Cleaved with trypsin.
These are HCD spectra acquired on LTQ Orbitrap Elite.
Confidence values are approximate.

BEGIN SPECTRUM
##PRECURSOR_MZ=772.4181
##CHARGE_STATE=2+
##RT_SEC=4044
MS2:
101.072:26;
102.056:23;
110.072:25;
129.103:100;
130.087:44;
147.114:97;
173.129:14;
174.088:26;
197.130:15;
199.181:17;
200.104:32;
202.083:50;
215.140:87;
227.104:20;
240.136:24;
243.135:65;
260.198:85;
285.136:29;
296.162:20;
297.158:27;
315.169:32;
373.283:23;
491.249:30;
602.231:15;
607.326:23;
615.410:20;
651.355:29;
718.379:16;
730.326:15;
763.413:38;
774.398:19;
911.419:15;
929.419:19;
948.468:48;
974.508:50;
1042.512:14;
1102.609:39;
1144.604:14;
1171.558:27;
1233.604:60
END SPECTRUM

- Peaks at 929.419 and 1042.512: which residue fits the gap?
  Gap: 113.093 | Match: leucine or isoleucine (L/I) | Residue mass: 113.084

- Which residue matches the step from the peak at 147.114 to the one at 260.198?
  A difference of 113.084 is observed; it matches leucine or isoleucine (L/I), residue mass 113.084.

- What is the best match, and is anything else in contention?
  ELAQKDEDLEILK (secure)

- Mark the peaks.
  129.103 y1-H2O, 147.114 y1, 215.140 a2, 260.198 y2, 243.135 b2, 974.508 y8, 130.087 y1-NH3, 1102.609 y9, 763.413 prec-H2O++, 200.104 internal AQ, 651.355 y11++, 1171.558 b10, 101.072 imm(Q), 373.283 y3, 607.326 y10-NH3++, 102.056 a1, 296.162 b3-H2O, 615.410 y5, 929.419 b8, 911.419 b8-H2O, 1042.512 b9

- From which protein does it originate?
  Endoplasmic reticulum transmembrane protein (CAALFM_C202410WA, A0A1D8PGL1), residues 157 to 169.